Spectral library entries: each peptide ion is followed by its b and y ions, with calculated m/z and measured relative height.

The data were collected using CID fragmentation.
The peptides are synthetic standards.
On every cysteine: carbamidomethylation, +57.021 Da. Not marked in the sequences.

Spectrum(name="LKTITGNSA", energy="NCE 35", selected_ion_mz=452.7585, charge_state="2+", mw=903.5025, masses=[177.087, 228.663, 242.186, 291.130, 343.234, 348.151, 364.719, 396.217, 408.235, 456.318, 557.366, 562.283, 614.387, 663.331, 728.430, 791.426, 815.462], heights=[19, 4, 61, 7, 18, 28, 4, 4, 100, 2, 88, 7, 5, 96, 18, 9, 12], annotation=["y2", "b4²⁺", "b2", "y3", "b3", "y4", "b7²⁺", "y8²⁺", "b8²⁺", "b4", "b5", "y6", "b6", "y7", "b7", "y8", "b8"])

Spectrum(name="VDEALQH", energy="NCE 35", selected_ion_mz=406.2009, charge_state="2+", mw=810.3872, masses=[156.077, 215.103, 234.632, 284.135, 299.153, 344.145, 356.667, 397.219, 415.182, 468.257, 528.266, 597.299, 656.325, 712.326], heights=[19, 39, 1, 6, 2, 19, 3, 100, 5, 25, 5, 71, 4, 19], annotation=["y1", "b2", "y4²⁺", "y2", "y5²⁺", "b3", "y6²⁺", "y3", "b4", "y4", "b5", "y5", "b6", "y6"])

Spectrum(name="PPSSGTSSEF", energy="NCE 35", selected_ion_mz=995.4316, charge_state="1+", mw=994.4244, masses=[282.145, 369.177, 382.161, 426.198, 469.193, 527.246, 570.241, 614.278, 627.262, 701.310, 714.294, 801.326, 830.353, 898.379], heights=[3, 9, 2, 8, 3, 16, 3, 10, 5, 14, 5, 14, 99, 100], annotation=["b3", "b4", "y3", "b5", "y4", "b6", "y5", "b7", "y6", "b8", "y7", "y8", "b9", "y9"])

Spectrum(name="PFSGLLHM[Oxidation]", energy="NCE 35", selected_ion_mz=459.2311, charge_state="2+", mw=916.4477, masses=[166.053, 245.128, 303.112, 332.160, 376.708, 389.182, 410.705, 416.196, 502.266, 529.280, 586.302, 615.350, 673.334, 752.409, 820.402], heights=[9, 31, 15, 9, 12, 2, 1, 13, 6, 3, 14, 9, 100, 16, 17], annotation=["y1", "b2", "y2", "b3", "b7²⁺", "b4", "y7²⁺", "y3", "b5", "y4", "y5", "b6", "y6", "b7", "y7"])

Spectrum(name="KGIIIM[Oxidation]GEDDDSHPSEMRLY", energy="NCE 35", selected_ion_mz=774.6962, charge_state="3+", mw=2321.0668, masses=[299.208, 412.292, 448.221, 451.266, 516.750, 525.376, 560.266, 582.307, 617.780, 645.798, 672.411, 675.293, 711.349, 714.327, 729.433, 732.807, 762.854, 797.328, 798.381, 825.839, 858.475, 870.891, 895.434, 899.356, 936.411, 955.898, 973.502, 1012.440, 1014.462, 1032.493, 1068.982, 1071.004, 1088.529, 1097.493, 1119.525, 1203.556, 1290.588, 1427.647], heights=[5, 9, 8, 3, 3, 12, 21, 14, 11, 3, 3, 18, 11, 42, 3, 8, 8, 3, 9, 14, 5, 9, 100, 33, 3, 33, 8, 21, 5, 3, 5, 6, 12, 30, 3, 17, 11, 2], annotation=["b3", "b4", "y7²⁺", "y3", "y8²⁺", "b5", "y9²⁺", "y4", "y10²⁺", "b12²⁺", "b6", "y11²⁺", "y5", "b13²⁺", "b7", "y12²⁺", "b14²⁺", "y13²⁺", "y6", "y14²⁺", "b8", "b16²⁺", "y7", "y15²⁺", "b17²⁺", "y16²⁺", "b9", "y17²⁺", "b18²⁺", "y8", "y18²⁺", "b19²⁺", "b10", "y19²⁺", "y9", "b11", "b12", "b13"])